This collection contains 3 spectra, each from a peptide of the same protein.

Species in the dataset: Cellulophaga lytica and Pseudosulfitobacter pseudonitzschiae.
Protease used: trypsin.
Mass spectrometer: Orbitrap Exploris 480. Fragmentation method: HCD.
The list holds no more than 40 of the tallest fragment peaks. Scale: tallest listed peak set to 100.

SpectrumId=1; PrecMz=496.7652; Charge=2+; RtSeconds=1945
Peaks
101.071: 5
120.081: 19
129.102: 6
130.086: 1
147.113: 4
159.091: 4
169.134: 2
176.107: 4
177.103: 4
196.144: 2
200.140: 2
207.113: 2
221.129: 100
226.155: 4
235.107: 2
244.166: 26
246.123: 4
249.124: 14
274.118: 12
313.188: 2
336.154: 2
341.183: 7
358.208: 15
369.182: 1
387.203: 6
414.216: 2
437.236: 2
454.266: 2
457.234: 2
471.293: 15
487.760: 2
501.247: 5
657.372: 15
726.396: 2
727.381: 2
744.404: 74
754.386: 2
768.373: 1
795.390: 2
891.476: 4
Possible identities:
1) TFSWLNPK [0.99]
Marked peaks: 120.081 [F immonium], 129.102 [y1-H2O], 130.086 [y1-NH3], 147.113 [y1], 159.091 [W immonium], 207.113 [internal FS-CO], 221.129 [a2], 226.155 [y2-H2O], 235.107 [internal FS], 244.166 [y2], 246.123 [internal SW-CO], 249.124 [b2], 274.118 [internal SW], 336.154 [b3], 341.183 [y3-NH3], 358.208 [y3], 387.203 [internal SWL], 414.216 [internal WLN], 437.236 [y7-H2O^2], 454.266 [y4-NH3], 471.293 [y4], 487.760 [precursor-H2O^2], 501.247 [internal SWLN], 657.372 [y5], 726.396 [y6-H2O], 727.381 [y6-NH3], 744.404 [y6], 891.476 [y7]

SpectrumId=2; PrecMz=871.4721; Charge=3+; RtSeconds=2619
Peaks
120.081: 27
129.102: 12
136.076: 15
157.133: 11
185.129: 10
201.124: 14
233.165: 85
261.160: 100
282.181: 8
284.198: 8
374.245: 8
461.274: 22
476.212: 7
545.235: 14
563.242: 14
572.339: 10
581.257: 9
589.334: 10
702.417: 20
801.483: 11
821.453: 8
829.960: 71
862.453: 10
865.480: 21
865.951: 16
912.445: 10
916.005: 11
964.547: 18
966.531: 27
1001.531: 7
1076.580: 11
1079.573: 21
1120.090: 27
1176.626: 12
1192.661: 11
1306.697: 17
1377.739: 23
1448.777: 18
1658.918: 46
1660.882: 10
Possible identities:
1) IFISGYTTAPLAANLDYVLQGKEK [0.99]
Marked peaks: 120.081 [F immonium], 129.102 [y1-H2O], 136.076 [Y immonium], 157.133 [internal LA-CO], 185.129 [internal LA], 201.124 [internal IS], 233.165 [a2], 261.160 [b2], 282.181 [internal APL], 374.245 [b3], 461.274 [b4], 589.334 [y5], 702.417 [y6], 801.483 [y7], 821.453 [y15-NH3^2], 829.960 [y15^2], 865.480 [y16^2], 916.005 [y17^2], 964.547 [y8], 966.531 [y18^2], 1076.580 [y20^2], 1079.573 [y9], 1120.090 [y21^2], 1176.626 [y22^2], 1192.661 [y10], 1306.697 [b13], 1377.739 [y12], 1448.777 [y13], 1658.918 [y15]

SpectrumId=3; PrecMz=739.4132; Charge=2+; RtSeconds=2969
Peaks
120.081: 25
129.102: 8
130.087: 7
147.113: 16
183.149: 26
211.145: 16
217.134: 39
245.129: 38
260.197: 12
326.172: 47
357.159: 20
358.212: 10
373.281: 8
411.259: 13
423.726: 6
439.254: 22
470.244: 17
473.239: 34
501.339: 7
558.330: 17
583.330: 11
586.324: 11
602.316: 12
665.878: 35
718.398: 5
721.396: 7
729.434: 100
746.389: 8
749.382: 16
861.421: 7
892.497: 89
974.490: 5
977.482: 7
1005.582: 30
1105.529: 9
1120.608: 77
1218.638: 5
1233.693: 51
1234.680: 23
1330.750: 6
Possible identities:
1) FPLDIYPMQLLK [0.99]
Marked peaks: 120.081 [F immonium], 129.102 [y1-H2O], 130.087 [y1-NH3], 147.113 [y1], 183.149 [internal PL-CO], 211.145 [internal PL], 217.134 [a2], 245.129 [b2], 260.197 [y2], 326.172 [internal PLD], 357.159 [internal PMQ], 358.212 [b3], 373.281 [y3], 439.254 [internal PLDI], 470.244 [internal PMQL], 473.239 [b4], 501.339 [y4], 558.330 [a5], 583.330 [internal PMQLL], 586.324 [b5], 602.316 [internal PLDIY], 665.878 [y11^2], 721.396 [a6], 729.434 [y6], 749.382 [b6], 892.497 [y7], 977.482 [b8], 1005.582 [y8], 1120.608 [y9], 1233.693 [y10], 1330.750 [y11]

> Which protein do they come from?
Na(+)-translocating NADH-quinone reductase subunit A (nqrA, F0RB65, Cellulophaga lytica).

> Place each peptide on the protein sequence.
IFISGYTTAPLAANLDYVLQGKEK (150-173), TFSWLNPK (353-360), FPLDIYPMQLLK (386-397).

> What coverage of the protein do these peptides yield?
They cover 10% of the protein, 44 of its 449 residues.